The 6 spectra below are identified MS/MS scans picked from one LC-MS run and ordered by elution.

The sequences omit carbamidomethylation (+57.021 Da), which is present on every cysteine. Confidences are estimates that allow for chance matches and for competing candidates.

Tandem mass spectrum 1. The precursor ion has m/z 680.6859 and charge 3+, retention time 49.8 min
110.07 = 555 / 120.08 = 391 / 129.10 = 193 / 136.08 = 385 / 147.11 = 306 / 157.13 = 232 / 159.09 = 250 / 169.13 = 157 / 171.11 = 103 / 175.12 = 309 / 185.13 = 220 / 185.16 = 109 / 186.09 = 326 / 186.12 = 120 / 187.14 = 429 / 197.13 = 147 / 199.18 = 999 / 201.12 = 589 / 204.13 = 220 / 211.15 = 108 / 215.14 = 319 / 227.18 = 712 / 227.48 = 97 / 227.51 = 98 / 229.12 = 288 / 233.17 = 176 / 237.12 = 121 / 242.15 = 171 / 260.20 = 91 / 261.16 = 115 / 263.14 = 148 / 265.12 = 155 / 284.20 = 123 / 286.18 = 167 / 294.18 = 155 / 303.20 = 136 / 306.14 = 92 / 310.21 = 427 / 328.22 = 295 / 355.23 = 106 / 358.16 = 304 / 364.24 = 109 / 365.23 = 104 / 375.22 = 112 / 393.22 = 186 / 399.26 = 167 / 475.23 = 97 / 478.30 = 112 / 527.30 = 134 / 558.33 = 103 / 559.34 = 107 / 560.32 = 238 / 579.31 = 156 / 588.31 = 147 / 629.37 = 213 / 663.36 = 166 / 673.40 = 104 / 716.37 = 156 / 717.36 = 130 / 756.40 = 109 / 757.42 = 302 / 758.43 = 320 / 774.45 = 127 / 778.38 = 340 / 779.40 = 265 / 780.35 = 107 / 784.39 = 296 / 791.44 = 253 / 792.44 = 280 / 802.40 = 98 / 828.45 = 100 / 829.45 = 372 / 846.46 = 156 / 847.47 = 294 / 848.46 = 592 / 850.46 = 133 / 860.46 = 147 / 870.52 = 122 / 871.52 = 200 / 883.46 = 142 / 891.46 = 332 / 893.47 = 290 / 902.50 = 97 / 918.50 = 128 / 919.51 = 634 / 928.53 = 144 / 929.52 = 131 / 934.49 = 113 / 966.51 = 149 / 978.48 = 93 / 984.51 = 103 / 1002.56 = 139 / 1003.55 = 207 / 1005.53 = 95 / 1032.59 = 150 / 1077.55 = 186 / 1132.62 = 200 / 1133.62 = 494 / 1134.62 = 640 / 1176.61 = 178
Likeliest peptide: LLHYAGEVTYNVTGFLDK
Estimated confidence: 99%
Other contenders: none
Intensity explained: 23% | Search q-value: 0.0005 | Stretches of unproven order: A5-E7, N11-T13, G14-F15, L16-D17
Peak assignments: 110.07: imm H | 120.08: imm F | 129.10: y1-H2O | 136.08: imm Y | 147.11: y1 | 199.18: a2 | 227.18: b2 | 306.14: int TGF | 364.24: b3 | 375.22: y3 | 527.30: b4 | 579.31: y5 | 784.39: b7 | 883.46: b8 | 893.47: y8 | 966.51: b9-H2O | 984.51: b9
Looks chimeric with: AAIHPPALAVLSHTPDGATQTIAWVGK (4+, m/z 681.38): 204.13: y2 | 303.20: y3 | 393.22: b4 | 560.32: y5 | 673.40: y6 | 774.45: y7 | 1003.55: y9

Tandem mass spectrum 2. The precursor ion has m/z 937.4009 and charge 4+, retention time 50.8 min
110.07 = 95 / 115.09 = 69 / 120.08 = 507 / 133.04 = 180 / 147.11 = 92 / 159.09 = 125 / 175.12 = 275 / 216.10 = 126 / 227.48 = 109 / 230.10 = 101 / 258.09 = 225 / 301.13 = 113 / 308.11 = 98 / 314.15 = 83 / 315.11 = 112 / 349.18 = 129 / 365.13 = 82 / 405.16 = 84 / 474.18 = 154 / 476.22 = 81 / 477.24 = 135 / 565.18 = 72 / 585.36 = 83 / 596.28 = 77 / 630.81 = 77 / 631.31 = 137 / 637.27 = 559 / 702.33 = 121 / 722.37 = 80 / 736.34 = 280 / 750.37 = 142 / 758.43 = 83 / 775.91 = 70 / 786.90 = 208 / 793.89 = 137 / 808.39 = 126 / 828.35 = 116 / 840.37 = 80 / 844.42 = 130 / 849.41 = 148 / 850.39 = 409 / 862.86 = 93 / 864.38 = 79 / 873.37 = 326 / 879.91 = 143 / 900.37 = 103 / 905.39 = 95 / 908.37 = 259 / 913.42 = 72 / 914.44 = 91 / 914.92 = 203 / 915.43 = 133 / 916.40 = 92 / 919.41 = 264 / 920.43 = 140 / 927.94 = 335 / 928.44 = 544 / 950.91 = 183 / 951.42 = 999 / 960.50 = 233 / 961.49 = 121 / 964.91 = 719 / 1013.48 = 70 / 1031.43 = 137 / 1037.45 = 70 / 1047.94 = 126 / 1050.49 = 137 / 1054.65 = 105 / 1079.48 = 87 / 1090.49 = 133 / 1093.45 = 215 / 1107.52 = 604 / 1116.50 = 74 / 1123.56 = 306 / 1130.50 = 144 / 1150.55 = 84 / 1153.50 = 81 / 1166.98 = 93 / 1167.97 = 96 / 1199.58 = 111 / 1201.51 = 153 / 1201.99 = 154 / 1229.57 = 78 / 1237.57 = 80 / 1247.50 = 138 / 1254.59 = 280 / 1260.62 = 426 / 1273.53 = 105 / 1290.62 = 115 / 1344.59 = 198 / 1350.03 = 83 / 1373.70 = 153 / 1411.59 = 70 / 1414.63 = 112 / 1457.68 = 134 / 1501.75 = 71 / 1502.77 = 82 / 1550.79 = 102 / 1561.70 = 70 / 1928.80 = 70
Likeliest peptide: GPCPDGHFYLEHSASCLPCFCFGVTNVCQSSR
Estimated confidence: 99%
Other contenders: none
Intensity explained: 45% | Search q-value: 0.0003 | Stretches of unproven order: G1-C3, P4-E11, H12-S15, P18-C19
Peak assignments: 110.07: imm H | 120.08: imm F | 133.04: imm C(cam) | 175.12: y1 | 230.10: int PC-CO | 258.09: int PC | 308.11: int CF | 315.11: b3 | 349.18: y3 | 365.13: int CFG | 405.16: int PCF | 476.22: y8 2+ | 477.24: y4 | 565.18: int PCFC | 637.27: y5 | 736.34: y6 | 828.35: b15 2+ | 850.39: y7 | 908.37: b16 2+ | 951.42: y8 | 964.91: b17 2+ | 1037.45: b27 3+ | 1050.49: y9 | 1090.49: y10-NH3 | 1093.45: b19 2+ | 1107.52: y10 | 1116.50: y19-H2O 2+ | 1166.98: b20 2+ | 1237.57: y11-NH3 | 1254.59: y11 | 1273.53: b11 | 1414.63: y12 | 1561.70: y13 | 1928.80: b17
Looks chimeric with: ASGAMLDVVDSCSMLYR (2+, m/z 937.93): 216.10: b3 | 844.42: b9 | 916.40: y7 | 1031.43: y8 | 1130.50: y9 | 1229.57: y10 | 1344.59: y11 | 1457.68: y12

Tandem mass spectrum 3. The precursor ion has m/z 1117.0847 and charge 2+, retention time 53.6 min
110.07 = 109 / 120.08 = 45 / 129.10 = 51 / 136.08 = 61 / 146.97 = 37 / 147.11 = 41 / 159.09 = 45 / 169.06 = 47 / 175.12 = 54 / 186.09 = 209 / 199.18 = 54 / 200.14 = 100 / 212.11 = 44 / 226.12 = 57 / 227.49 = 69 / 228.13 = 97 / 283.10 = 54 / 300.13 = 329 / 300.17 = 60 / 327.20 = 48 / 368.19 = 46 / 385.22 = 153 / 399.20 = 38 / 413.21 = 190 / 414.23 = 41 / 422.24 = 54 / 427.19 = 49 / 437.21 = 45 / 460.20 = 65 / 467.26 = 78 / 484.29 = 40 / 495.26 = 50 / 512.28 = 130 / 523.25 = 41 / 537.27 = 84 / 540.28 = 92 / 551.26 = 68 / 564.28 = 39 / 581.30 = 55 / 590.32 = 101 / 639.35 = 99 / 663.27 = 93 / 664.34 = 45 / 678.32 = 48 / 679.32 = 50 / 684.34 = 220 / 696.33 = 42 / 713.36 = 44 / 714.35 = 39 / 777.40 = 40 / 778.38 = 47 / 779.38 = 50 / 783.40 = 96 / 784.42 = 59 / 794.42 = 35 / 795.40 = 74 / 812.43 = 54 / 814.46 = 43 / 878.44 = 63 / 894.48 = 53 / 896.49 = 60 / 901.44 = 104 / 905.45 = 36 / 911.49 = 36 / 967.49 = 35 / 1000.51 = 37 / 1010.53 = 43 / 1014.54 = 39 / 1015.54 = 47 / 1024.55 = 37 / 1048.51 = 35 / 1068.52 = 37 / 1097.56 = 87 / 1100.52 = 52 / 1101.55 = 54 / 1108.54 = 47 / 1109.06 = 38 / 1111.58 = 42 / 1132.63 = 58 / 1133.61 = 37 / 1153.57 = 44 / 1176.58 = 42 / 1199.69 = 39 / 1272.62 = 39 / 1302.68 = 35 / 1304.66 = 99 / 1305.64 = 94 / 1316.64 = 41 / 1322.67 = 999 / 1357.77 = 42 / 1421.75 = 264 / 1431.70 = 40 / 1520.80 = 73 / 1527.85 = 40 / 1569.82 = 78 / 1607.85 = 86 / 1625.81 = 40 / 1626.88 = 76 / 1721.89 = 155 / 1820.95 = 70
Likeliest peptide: GQNIVNSVVPQSNLVFDFQK
Estimated confidence: 99%
Other contenders: none
Intensity explained: 62% | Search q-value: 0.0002 | Stretches of unproven order: G1-Q2, P10-Q11, F18-Q19
Peak assignments: 120.08: imm F | 129.10: y1-H2O | 147.11: y1 | 169.06: b2-NH3 | 186.09: b2 | 200.14: int NI-CO | 226.12: int PQ | 228.13: int NI | 283.10: b3-NH3 | 300.13: b3 | 327.20: int NIV | 385.22: a4 | 413.21: b4 | 422.24: y3 | 427.19: int PQSN | 484.29: a5 | 495.26: b5-NH3 | 512.28: b5 | 537.27: y4 | 540.28: int PQSNL | 639.35: int PQSNLV | 684.34: y5 | 696.33: b7-NH3 | 713.36: b7 | 783.40: y6 | 794.42: b8-H2O | 795.40: b8-NH3 | 812.43: b8 | 894.48: b9-NH3 | 896.49: y7 | 911.49: b9 | 1010.53: y8 | 1015.54: y18-H2O 2+ | 1024.55: y18 2+ | 1097.56: y9 | 1304.66: y11-H2O | 1305.64: y11-NH3 | 1322.67: y11 | 1421.75: y12 | 1520.80: y13 | 1607.85: y14 | 1721.89: y15 | 1820.95: y16

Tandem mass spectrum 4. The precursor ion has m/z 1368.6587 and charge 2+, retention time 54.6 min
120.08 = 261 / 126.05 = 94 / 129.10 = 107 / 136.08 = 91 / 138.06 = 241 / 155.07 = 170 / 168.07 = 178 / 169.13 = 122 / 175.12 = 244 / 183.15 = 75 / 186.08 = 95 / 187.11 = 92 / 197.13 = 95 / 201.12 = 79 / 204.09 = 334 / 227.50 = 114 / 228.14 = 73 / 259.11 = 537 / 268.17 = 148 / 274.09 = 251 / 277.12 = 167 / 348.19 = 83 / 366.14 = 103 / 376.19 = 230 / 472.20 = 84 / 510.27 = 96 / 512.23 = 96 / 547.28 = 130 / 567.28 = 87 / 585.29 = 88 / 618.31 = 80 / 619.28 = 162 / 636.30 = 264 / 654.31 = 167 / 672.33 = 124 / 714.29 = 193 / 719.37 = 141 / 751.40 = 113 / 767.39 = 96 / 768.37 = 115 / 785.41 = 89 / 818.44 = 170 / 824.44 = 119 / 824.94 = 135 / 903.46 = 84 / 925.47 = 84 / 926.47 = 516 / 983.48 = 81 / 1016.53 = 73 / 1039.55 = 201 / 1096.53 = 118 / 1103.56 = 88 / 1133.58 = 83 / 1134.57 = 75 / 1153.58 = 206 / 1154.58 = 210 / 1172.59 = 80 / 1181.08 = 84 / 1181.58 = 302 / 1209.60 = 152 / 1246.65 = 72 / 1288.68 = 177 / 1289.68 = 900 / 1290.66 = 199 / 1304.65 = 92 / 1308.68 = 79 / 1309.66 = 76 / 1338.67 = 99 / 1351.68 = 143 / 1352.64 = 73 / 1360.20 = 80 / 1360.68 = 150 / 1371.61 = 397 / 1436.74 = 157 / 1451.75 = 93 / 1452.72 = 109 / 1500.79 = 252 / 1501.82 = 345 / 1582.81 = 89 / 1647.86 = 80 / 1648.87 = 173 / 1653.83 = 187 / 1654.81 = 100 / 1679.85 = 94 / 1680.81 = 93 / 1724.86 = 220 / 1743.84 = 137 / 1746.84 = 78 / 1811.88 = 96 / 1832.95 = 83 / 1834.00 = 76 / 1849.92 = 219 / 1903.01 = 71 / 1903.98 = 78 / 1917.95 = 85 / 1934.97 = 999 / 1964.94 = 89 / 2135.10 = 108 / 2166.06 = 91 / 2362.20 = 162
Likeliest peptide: [Acetyl]-SFVPVAEDSDFPIHNLPYGVFSTR
Estimated confidence: 90%
Other contenders: none
Intensity explained: 27% | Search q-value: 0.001 | Stretches of unproven order: S1-F2, P4-E7, S9-D10, P12-I13, P17-V20, F21-T23
Peak assignments: 120.08: imm F | 136.08: imm Y | 175.12: y1 | 259.11: b2-H2O | 268.17: int PVA | 277.12: b2 | 348.19: a3 | 376.19: b3 | 510.27: y4 | 512.23: int PVAED | 824.44: y14 2+ | 824.94: y14 2+ 13C | 925.47: y16 2+ | 926.47: y8 | 1039.55: y9 | 1153.58: y10 | 1154.58: y10 13C | 1181.08: y21 2+ | 1290.66: y11 | 1500.79: y13 | 1647.86: y14 | 1849.92: y16 | 1964.94: y17

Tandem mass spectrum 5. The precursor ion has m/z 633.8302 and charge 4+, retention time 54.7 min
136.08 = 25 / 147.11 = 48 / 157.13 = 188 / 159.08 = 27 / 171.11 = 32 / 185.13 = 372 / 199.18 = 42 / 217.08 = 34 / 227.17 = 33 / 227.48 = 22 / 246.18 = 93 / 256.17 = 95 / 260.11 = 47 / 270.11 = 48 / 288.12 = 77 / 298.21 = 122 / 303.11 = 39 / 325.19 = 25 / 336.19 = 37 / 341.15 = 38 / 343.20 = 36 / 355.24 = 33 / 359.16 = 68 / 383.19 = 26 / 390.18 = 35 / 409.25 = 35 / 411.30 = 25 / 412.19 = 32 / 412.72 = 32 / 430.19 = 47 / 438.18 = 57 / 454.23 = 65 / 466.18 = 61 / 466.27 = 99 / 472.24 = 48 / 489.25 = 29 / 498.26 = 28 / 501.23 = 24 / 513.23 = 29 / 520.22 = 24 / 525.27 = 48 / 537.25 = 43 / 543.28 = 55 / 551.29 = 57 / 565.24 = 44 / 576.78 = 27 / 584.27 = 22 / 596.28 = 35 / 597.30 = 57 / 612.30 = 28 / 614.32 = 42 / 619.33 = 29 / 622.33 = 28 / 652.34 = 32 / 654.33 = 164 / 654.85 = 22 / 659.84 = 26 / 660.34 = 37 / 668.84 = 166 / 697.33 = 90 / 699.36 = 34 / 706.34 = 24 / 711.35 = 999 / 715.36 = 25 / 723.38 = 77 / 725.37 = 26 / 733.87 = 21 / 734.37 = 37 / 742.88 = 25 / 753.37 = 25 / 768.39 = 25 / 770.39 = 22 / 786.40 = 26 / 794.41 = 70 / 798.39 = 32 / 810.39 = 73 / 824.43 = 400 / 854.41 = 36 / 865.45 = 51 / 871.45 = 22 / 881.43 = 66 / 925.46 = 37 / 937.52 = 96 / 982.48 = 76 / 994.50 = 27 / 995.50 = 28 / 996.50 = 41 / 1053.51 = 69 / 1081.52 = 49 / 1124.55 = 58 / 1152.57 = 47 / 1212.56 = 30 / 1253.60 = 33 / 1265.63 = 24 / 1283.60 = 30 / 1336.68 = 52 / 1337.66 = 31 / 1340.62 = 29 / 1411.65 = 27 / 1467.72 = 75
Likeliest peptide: LAASEAATAITHQAMQILGGMGYVK
Estimated confidence: 99%
Other contenders: none
Intensity explained: 67% | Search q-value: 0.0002 | Stretches of unproven order: L1-A2, I10-Q13
Peak assignments: 136.08: imm Y | 147.11: y1 | 157.13: a2 | 159.08: int AS | 171.11: int LG | 185.13: b2 | 199.18: int IL-CO | 217.08: int SE | 227.17: int IL | 246.18: y2 | 256.17: b3 | 260.11: int MQ | 270.11: int ASE-H2O | 288.12: int ASE | 303.11: int GGMG | 325.19: b4-H2O | 343.20: b4 | 355.24: int QIL | 359.16: int AASE | 409.25: y3 | 412.72: y8 2+ | 454.23: b5-H2O | 466.27: y4 | 472.24: b5 | 525.27: b6-H2O | 543.28: b6 | 597.30: y5 | 614.32: b7 | 654.33: y6 | 659.84: b14-H2O 2+ | 660.34: b14-NH3 2+ | 668.84: b14 2+ | 711.35: y7 | 715.36: b8 | 725.37: b15-H2O 2+ | 734.37: b15 2+ | 768.39: b9-H2O | 786.40: b9 | 798.39: b16 2+ | 824.43: y8 | 865.45: y16-NH3 2+ | 937.52: y9 | 995.50: y19 2+ | 1053.51: b22-H2O 2+ | 1265.63: b13 | 1336.68: b14 | 1467.72: b15

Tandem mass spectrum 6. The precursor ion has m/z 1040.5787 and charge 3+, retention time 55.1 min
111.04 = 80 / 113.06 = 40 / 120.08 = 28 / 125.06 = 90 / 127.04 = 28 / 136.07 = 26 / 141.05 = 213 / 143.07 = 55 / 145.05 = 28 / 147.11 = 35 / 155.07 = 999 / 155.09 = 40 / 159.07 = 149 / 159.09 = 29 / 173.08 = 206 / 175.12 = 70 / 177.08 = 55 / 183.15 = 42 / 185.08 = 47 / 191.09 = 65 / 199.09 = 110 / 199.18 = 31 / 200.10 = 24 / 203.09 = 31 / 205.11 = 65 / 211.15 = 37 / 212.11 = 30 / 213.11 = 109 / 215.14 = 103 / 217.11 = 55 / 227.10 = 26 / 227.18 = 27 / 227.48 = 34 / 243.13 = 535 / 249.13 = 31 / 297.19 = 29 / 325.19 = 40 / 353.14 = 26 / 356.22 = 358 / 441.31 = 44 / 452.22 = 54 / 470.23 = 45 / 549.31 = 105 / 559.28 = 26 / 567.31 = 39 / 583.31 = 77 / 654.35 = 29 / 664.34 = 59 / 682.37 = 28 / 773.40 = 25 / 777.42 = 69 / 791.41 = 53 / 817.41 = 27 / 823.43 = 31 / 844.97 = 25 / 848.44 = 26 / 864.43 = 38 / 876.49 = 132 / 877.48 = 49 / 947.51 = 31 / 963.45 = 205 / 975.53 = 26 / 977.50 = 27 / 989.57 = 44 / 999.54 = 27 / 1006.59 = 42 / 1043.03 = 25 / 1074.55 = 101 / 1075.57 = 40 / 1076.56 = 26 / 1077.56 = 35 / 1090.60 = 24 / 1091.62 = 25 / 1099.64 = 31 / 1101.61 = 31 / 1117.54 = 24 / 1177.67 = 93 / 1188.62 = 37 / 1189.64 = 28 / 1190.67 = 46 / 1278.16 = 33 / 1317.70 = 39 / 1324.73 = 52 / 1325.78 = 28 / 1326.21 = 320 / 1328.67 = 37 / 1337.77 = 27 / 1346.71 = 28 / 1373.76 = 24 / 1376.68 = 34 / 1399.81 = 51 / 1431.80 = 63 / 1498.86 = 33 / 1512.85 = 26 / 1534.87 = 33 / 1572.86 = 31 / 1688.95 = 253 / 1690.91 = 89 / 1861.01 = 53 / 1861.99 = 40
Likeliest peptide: LELLPGGLLESHGDPGPLFSTIVLDQFVR
Estimated confidence: 90%
Other contenders: none
Intensity explained: 35% | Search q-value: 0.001 | Stretches of unproven order: L1-E2, P5-E10, G13-D14, P15-G16, P17-L18, Q26-V28
Peak assignments: 120.08: imm F | 175.12: y1 | 215.14: a2 | 243.13: b2 | 325.19: int LPGG | 356.22: b3 | 549.31: y4 | 567.31: int PGGLLE | 654.35: y11-NH3 2+ | 664.34: y5 | 777.42: y6 | 844.97: y15 2+ | 876.49: y7 | 989.57: y8 | 999.54: y18 2+ | 1043.03: y19 2+ | 1090.60: y9 | 1177.67: y10 | 1317.70: y25-NH3 2+ | 1324.73: y11 | 1326.21: y25 2+ | 1373.76: y26-H2O 2+ | 1534.87: y13 | 1688.95: y15 | 1861.01: y17

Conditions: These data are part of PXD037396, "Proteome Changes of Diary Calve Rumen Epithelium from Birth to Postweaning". The biological source of the sample is Bos taurus. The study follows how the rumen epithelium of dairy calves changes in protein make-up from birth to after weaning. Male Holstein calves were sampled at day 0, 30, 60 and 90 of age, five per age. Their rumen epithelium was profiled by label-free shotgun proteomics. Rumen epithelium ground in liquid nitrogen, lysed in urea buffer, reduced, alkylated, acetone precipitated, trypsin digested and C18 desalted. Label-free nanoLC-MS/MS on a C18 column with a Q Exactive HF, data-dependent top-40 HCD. Sample conditions: strain: Holstein; material: rumen epithelium. Digested with trypsin. Fragment spectra were generated by HCD and measured on Q Exactive HF.